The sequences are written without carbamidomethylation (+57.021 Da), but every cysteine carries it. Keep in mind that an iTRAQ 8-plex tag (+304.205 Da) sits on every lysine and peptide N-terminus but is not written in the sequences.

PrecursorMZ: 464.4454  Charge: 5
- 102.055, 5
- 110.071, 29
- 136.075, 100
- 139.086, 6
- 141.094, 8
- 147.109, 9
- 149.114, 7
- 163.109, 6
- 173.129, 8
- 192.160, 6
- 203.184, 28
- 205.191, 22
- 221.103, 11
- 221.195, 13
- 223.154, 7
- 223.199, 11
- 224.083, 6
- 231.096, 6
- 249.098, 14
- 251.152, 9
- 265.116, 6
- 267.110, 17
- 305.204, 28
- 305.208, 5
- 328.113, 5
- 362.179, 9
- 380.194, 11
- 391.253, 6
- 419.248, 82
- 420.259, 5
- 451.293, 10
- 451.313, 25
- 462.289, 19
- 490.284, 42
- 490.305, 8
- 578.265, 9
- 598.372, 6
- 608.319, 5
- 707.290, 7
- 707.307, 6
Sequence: NAYEESLEHLETFK - 60%; or anything else - 40%
Measured neutral mass: 2317.191 Da
Labelled peaks:
451.313	y1
419.248	b1
490.284	b2
462.289	a2
223.154	internal HL-CO
231.096	internal ET
249.098	internal EH-H2O
251.152	internal HL
267.110	internal EH
362.179	internal LEH-H2O
380.194	internal LEH
102.055	imm. E
110.071	imm. H
136.075	imm. Y

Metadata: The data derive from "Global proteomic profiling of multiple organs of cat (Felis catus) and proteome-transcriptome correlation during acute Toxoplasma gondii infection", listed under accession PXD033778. Taxonomy: Felis catus. The sample was digested using trypsin. Data acquired on TripleTOF 5600.